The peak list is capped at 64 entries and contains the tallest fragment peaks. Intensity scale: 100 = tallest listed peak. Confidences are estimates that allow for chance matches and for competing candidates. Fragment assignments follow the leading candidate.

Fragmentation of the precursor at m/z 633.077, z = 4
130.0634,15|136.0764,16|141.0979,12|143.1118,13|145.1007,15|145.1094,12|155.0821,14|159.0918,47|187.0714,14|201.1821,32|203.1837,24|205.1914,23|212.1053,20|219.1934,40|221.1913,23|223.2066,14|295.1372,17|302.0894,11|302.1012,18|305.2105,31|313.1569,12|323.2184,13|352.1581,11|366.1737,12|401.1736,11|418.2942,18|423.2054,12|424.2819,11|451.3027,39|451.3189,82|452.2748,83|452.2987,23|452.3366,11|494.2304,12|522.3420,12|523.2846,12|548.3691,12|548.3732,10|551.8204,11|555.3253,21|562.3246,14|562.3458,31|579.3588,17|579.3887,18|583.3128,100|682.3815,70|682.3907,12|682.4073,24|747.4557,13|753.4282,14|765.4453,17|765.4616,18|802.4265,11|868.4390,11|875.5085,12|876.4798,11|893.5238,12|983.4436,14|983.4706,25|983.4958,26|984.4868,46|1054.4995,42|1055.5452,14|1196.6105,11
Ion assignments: Imm-W (159.0918), internal-GPG (212.1053), internal-ADD (302.1012), tag ion (305.2105), a1 (424.2819), y1 (451.3189), b1 (452.2748), a2 (555.3253), y2-17 (562.3458), b2 (583.3128), b3 (682.3907), b4 (753.4282), y3 (765.4616), b5 (868.4390), y4-18 (875.5085), y4-17 (876.4798), y4 (893.5238), b6 (983.4706), b7 (1054.4995), b9 (1196.6105)
Likeliest peptide: (itraq8)-FMVADDAAAGPGGTAQWQK(itraq8)
Match confidence: near certain
Mods: an iTRAQ 8-plex tag on the N-terminus and an iTRAQ 8-plex tag on K19 | Formula: C98[13C]14H173N29[15N]2O33S | Share of listed intensity explained: 43% | Bond coverage: 11 of 18 | Protein: SH2B adaptor protein 2 (SH2B2, A0ABI7W6B6) | Location: 247-265 | Protein's organism: Felis catus | Order taken from the database: G10-A15, W17-Q18

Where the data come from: Sample species: Felis catus. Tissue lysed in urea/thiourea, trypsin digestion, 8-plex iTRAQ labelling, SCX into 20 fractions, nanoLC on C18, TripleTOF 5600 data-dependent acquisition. Digest: trypsin. Instrument of acquisition: TripleTOF 5600.